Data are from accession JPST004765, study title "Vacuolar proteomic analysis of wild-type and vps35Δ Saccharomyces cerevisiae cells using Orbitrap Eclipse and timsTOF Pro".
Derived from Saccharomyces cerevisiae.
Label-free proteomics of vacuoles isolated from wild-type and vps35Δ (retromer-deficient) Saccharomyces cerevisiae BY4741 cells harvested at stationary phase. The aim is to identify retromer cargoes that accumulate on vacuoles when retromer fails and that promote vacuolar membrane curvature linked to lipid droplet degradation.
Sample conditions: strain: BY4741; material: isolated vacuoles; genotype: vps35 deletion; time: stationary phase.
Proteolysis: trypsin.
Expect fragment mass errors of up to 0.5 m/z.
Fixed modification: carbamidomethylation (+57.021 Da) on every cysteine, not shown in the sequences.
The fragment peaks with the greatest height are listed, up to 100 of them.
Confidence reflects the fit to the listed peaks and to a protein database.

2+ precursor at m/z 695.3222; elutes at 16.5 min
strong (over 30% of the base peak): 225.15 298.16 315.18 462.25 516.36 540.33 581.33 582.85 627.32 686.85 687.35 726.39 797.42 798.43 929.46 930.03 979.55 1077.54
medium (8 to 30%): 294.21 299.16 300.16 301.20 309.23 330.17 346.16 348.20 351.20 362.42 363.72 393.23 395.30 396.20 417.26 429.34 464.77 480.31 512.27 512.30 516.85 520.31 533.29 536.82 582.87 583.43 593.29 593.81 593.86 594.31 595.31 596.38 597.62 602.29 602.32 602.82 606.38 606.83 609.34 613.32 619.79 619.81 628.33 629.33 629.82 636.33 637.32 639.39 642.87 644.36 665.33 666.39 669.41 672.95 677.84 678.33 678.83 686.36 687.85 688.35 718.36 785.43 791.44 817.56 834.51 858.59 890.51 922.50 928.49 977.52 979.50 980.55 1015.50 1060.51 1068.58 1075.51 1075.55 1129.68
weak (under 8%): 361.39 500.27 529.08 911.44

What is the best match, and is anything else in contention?
WQFMAVDEAHR (99%)

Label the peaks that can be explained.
{"y4": 512.27, "y5": 627.32, "y6": 726.39, "y6^2": 363.72, "y7": 797.42, "y8": 928.49, "y8^2": 464.77, "y9": 1075.51, "y10^2": 602.29, "b2": 315.18, "b3": 462.25, "b4": 593.29, "y2-18": 294.21, "y5-18": 609.34, "y8-17": 911.44, "b2-17": 298.16, "b9-18": 1060.51, "precursor-18^2": 686.36, "y5 isotope": 628.33, "y7 isotope": 798.43}

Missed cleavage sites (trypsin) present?
No.

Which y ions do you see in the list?
y4, y5, y6, y7, y8, y9 and y10.

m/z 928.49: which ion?
The signal at m/z 928.49 is annotated y8: the last 8 residues (MAVDEAHR), charge 1+.

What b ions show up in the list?
b2, b3 and b4.